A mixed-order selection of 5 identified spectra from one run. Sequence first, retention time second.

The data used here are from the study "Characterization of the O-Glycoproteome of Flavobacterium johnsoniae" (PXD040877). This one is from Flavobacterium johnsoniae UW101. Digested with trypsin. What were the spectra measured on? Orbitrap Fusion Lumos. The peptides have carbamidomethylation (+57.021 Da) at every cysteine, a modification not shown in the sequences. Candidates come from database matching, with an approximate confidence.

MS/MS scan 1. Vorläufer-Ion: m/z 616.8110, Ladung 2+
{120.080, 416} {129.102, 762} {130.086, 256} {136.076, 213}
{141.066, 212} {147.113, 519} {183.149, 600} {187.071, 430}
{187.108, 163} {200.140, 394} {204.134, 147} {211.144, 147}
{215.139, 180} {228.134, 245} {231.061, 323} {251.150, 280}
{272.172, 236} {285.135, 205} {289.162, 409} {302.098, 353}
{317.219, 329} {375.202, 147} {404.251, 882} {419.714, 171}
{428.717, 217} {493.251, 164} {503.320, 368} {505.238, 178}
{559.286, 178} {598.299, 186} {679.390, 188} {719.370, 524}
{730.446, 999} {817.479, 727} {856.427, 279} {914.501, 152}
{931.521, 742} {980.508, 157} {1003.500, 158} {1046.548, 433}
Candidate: AN[+0.9840]DNSINVSGLK (very likely, 95%)
Interpreted peaks: 129.102 = y1-H2O | 130.086 = y1-NH3 | 147.113 = y1 | 187.071 = b2 | 187.108 = int(VS) | 200.140 = int(IN-CO) | 228.134 = int(IN) | 231.061 = int(N[+0.9840]D) | 302.098 = b3 | 317.219 = y3 | 404.251 = y4 | 503.320 = y5 | 730.446 = y7 | 817.479 = y8 | 914.501 = y9-NH3 | 931.521 = y9 | 1046.548 = y10
Eluted at 29.0 min

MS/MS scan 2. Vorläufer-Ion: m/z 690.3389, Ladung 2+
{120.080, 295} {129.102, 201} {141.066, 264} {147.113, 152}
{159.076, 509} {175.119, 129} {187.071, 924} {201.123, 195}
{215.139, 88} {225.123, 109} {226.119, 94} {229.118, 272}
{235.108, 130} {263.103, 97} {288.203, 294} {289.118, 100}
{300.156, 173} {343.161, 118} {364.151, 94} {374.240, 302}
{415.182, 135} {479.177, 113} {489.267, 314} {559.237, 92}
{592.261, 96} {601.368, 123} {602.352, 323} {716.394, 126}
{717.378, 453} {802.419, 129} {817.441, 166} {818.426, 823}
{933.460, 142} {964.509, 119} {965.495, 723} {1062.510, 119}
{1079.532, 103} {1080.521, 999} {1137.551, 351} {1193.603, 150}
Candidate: GELDFTDIN[+0.9840]NIK (near certain, 98%)
Interpreted peaks: 120.080 = imm. F | 129.102 = y1-H2O | 147.113 = y1 | 159.076 = a2 | 187.071 = b2 | 201.123 = int(LD-CO) | 229.118 = int(LD) | 235.108 = int(DF-CO) | 263.103 = int(DF) | 300.156 = b3 | 343.161 = int(IN[+0.9840]N) | 364.151 = int(DFT) | 374.240 = y3 | 415.182 = b4 | 479.177 = int(DFTD) | 489.267 = y4 | 602.352 = y5 | 717.378 = y6 | 818.426 = y7 | 965.495 = y8 | 1062.510 = y9-H2O | 1080.521 = y9 | 1193.603 = y10
Eluted at 39.4 min

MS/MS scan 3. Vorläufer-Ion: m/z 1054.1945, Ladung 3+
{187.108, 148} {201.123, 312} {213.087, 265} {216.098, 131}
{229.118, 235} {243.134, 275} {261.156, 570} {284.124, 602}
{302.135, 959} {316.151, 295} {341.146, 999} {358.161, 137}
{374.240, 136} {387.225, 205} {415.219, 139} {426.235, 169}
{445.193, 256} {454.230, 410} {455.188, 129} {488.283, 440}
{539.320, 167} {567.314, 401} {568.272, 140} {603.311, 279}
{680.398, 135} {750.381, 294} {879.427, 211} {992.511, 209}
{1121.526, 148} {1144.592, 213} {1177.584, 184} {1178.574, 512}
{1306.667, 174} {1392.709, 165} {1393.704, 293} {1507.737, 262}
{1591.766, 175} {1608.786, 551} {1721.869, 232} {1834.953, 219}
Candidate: VSDLETNNPDQILITNSKGELEFN[+0.9840]NINK (very likely, 90%) or VSDLETNNPDQILITNSKGELEFNN[+0.9840]INK (long shot, 5%)
Localization is not certain.
Interpreted peaks (top candidate): 187.108 = b2 | 201.123 = int(DL-CO) | 213.087 = int(PD) | 216.098 = int(TN) | 229.118 = int(DL) | 243.134 = int(LE) | 261.156 = y2 | 284.124 = b3-H2O | 302.135 = b3 | 316.151 = int(SDL) | 341.146 = int(PDQ) | 358.161 = int(DLE) | 374.240 = y3 | 387.225 = a4 | 415.219 = b4 | 445.193 = int(SDLE) | 454.230 = int(PDQI) | 455.188 = int(NPDQ) | 488.283 = y4 | 567.314 = int(PDQIL) | 603.311 = y5 | 680.398 = int(PDQILI) | 750.381 = y6 | 879.427 = y7 | 992.511 = y8 | 1144.592 = y20++ | 1178.574 = y10 | 1306.667 = y11 | 1393.704 = y12 | 1507.737 = y13 | 1591.766 = y14-NH3 | 1608.786 = y14 | 1721.869 = y15 | 1834.953 = y16
Eluted at 39.5 min

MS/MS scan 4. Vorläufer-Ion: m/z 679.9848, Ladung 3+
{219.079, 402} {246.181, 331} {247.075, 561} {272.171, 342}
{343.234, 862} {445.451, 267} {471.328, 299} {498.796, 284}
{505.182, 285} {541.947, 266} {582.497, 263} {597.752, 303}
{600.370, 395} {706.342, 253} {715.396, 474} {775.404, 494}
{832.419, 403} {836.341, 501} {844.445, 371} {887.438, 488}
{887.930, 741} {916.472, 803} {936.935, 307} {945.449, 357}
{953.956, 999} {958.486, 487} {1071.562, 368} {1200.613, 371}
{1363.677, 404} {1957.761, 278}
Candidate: MDQN[+0.9840]GKYELNEDEKPVK (very likely, 85%) or something else (long shot, 15%)
Interpreted peaks: 219.079 = a2 | 246.181 = y2 | 247.075 = b2 | 343.234 = y3 | 471.328 = y4 | 597.752 = b10++ | 600.370 = y5 | 715.396 = y6 | 832.419 = y14++ | 844.445 = y7 | 887.438 = y15-H2O++ | 887.930 = y15-NH3++ | 945.449 = y16-NH3++ | 953.956 = y16++ | 958.486 = y8 | 1071.562 = y9 | 1200.613 = y10 | 1363.677 = y11
Eluted at 22.6 min

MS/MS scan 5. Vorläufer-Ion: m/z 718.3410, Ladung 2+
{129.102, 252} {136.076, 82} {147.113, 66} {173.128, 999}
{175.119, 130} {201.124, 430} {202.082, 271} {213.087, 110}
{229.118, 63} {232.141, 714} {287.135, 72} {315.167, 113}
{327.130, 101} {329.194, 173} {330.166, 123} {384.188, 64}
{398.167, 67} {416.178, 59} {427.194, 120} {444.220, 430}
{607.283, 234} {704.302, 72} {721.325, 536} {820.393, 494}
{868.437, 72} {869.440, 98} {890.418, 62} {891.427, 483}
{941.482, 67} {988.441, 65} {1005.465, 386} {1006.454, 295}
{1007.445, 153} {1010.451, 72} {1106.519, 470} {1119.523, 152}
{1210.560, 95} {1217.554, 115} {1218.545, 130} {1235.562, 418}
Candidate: TVETNAVNYPDGR (near certain, 99%)
Interpreted peaks: 136.076 = imm. Y | 173.128 = a2 | 175.119 = y1 | 201.124 = b2 | 213.087 = int(PD) | 229.118 = int(VE) | 232.141 = y2 | 287.135 = int(TNA) | 330.166 = b3 | 416.178 = int(ETNA) | 427.194 = y4-NH3 | 444.220 = y4 | 607.283 = y5 | 704.302 = y6-NH3 | 721.325 = y6 | 820.393 = y7 | 891.427 = y8 | 988.441 = y9-NH3 | 1005.465 = y9 | 1106.519 = y10 | 1217.554 = y11-H2O | 1218.545 = y11-NH3 | 1235.562 = y11
Eluted at 30.6 min